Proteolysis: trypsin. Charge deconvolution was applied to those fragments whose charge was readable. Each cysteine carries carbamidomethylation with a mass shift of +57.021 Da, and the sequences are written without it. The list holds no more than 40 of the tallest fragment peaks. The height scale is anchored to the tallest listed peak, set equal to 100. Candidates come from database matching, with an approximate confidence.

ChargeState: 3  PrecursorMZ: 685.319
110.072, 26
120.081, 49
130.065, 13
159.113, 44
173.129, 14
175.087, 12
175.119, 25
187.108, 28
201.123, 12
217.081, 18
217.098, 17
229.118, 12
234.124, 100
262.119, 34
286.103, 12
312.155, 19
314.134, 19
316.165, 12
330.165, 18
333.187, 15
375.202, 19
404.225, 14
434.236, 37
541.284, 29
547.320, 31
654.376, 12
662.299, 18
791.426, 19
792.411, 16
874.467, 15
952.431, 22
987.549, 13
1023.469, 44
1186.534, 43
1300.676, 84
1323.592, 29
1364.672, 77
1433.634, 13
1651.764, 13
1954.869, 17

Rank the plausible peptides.
1. VSSESLQHYACNMLTASR (99%)

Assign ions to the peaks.
- immonium H, 110.072
- a2, 159.113
- internal SL-CO, 173.129
- y1, 175.119
- b2, 187.108
- internal SL, 201.123
- internal SE, 217.081
- internal ESL-H2O, 312.155
- y3-NH3, 316.165
- internal ESL, 330.165
- y3, 333.187
- y4, 434.236
- y5, 547.320
- y11²⁺, 662.299
- y8, 952.431
- y9, 1023.469
- y10, 1186.534
- y11, 1323.592
- y12-H2O, 1433.634
- y14, 1651.764
- y17, 1954.869